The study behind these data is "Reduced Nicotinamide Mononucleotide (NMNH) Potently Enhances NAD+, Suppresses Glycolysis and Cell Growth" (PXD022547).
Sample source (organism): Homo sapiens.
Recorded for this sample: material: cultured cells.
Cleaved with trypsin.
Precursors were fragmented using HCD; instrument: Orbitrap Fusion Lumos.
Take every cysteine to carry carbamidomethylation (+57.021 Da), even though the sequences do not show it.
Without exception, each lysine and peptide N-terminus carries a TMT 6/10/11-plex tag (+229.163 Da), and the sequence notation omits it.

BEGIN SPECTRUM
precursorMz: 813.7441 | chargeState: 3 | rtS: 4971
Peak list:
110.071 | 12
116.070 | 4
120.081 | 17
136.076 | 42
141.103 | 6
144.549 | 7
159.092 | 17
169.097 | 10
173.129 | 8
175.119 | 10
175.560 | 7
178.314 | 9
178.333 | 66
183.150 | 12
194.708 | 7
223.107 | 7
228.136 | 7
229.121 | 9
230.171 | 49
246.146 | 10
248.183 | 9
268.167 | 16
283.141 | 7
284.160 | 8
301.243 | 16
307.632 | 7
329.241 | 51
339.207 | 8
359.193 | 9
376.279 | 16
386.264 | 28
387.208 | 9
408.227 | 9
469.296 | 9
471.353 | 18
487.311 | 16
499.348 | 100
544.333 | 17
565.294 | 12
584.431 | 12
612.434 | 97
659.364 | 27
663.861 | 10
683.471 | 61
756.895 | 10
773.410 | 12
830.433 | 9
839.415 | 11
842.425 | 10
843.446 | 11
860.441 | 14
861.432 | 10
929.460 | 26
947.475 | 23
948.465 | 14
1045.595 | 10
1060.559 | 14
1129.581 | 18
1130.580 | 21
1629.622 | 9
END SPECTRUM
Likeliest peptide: VSAGN[+0.9840]GGSSLSYTNPAVAATSANL, probability 90%
Calculated monoisotopic mass: 2438.2128 Da
Error: -1.0 ppm
Bond coverage: 10 of 23
Protein match: Mucin-1 (MUC1, P15941)
Position in protein: 1232-1255
Protein's organism: Homo sapiens
Neutral mass: 2438.210 Da
Residues whose order the peaks leave open: S2-A3, S11-Y12, T13-A22, N23-L24
Peak assignments:
329.241 → b1+
230.171 → cleaved tag
136.076 → imm Y
659.364 → b5+
929.460 → b9-H2O+
947.475 → b9+
1130.580 → b11-NH3+
1129.581 → y12+
544.333 → b4+
301.243 → a1+
487.311 → b3+
268.167 → int. PAV
1060.559 → b10+
860.441 → b8+
773.410 → b7+
842.425 → b8-H2O+
246.146 → y2+
469.296 → b3-H2O+
229.121 → y2-NH3+
339.207 → int. PAVA
283.141 → int. NPA
228.136 → y2-H2O+